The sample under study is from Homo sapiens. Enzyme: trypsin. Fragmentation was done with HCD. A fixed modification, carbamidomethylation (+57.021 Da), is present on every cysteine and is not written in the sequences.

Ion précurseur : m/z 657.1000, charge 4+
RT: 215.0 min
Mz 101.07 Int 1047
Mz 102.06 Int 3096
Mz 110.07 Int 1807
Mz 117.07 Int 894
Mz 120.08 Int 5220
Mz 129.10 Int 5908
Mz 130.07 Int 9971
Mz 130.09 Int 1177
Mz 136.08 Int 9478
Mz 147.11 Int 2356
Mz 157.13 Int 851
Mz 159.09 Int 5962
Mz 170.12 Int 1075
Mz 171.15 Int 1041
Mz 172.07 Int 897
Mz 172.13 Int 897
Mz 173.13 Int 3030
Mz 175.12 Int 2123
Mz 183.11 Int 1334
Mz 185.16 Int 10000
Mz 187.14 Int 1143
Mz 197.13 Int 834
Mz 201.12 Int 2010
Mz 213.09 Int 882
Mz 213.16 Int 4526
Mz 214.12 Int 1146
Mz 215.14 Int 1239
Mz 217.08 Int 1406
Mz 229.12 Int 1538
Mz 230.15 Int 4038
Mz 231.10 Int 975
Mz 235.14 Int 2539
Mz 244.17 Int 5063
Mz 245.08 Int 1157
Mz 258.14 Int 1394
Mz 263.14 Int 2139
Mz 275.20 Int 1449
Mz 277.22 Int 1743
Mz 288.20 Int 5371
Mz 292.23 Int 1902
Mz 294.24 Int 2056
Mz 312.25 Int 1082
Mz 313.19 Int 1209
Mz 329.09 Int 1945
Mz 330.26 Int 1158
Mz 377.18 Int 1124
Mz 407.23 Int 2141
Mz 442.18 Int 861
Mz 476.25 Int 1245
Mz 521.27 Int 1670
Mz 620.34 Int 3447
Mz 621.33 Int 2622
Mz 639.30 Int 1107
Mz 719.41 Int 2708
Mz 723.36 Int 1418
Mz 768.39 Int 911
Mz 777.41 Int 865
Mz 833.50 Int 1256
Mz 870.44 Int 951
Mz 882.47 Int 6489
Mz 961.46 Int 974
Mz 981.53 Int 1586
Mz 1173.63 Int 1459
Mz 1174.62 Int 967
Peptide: LVEGILHAPDAGWGN[+0.9840]LVYVVNYPK
How sure: moderate, 75%
Alternatives: LVEGILHAPDAGWGNLVYVVNYPK as its M+1 isotope (very weak, 15%)
The extra dalton could be deamidation or an isotope peak.
Source protein: TAR DNA-binding protein 43 (TARDBP, Q13148) | Residues: 56-79 | Organism: Homo sapiens | Observed mass: 2624.371 Da
Ion assignments for the leading candidate:
Mz 101.07 Int 1047 "unassigned"
Mz 102.06 Int 3096 "Imm-E"
Mz 110.07 Int 1807 "Imm-H"
Mz 117.07 Int 894 "unassigned"
Mz 120.08 Int 5220 "unassigned"
Mz 129.10 Int 5908 "y1-H2O"
Mz 130.07 Int 9971 "unassigned"
Mz 130.09 Int 1177 "y1-NH3"
Mz 136.08 Int 9478 "Imm-Y"
Mz 147.11 Int 2356 "y1"
Mz 157.13 Int 851 "unassigned"
Mz 159.09 Int 5962 "Imm-W"
Mz 170.12 Int 1075 "unassigned"
Mz 171.15 Int 1041 "unassigned"
Mz 172.07 Int 897 "unassigned"
Mz 172.13 Int 897 "unassigned"
Mz 173.13 Int 3030 "unassigned"
Mz 175.12 Int 2123 "unassigned"
Mz 183.11 Int 1334 "unassigned"
Mz 185.16 Int 10000 "a2"
Mz 187.14 Int 1143 "unassigned"
Mz 197.13 Int 834 "unassigned"
Mz 201.12 Int 2010 "VE-CO internal"
Mz 213.09 Int 882 "PD internal"
Mz 213.16 Int 4526 "b2"
Mz 214.12 Int 1146 "VN internal"
Mz 215.14 Int 1239 "unassigned"
Mz 217.08 Int 1406 "unassigned"
Mz 229.12 Int 1538 "VE internal"
Mz 230.15 Int 4038 "unassigned"
Mz 231.10 Int 975 "unassigned"
Mz 235.14 Int 2539 "VY-CO internal"
Mz 244.17 Int 5063 "y2"
Mz 245.08 Int 1157 "unassigned"
Mz 258.14 Int 1394 "unassigned"
Mz 263.14 Int 2139 "VY internal"
Mz 275.20 Int 1449 "unassigned"
Mz 277.22 Int 1743 "unassigned"
Mz 288.20 Int 5371 "unassigned"
Mz 292.23 Int 1902 "unassigned"
Mz 294.24 Int 2056 "unassigned"
Mz 312.25 Int 1082 "unassigned"
Mz 313.19 Int 1209 "VVN internal"
Mz 329.09 Int 1945 "unassigned"
Mz 330.26 Int 1158 "unassigned"
Mz 377.18 Int 1124 "VNY internal"
Mz 407.23 Int 2141 "y3"
Mz 442.18 Int 861 "unassigned"
Mz 476.25 Int 1245 "YVVN internal"
Mz 521.27 Int 1670 "y4"
Mz 620.34 Int 3447 "y5"
Mz 621.33 Int 2622 "unassigned"
Mz 639.30 Int 1107 "unassigned"
Mz 719.41 Int 2708 "y6"
Mz 723.36 Int 1418 "unassigned"
Mz 768.39 Int 911 "unassigned"
Mz 777.41 Int 865 "unassigned"
Mz 833.50 Int 1256 "b8"
Mz 870.44 Int 951 "unassigned"
Mz 882.47 Int 6489 "y7"
Mz 961.46 Int 974 "unassigned"
Mz 981.53 Int 1586 "y8"
Mz 1173.63 Int 1459 "b12"
Mz 1174.62 Int 967 "unassigned"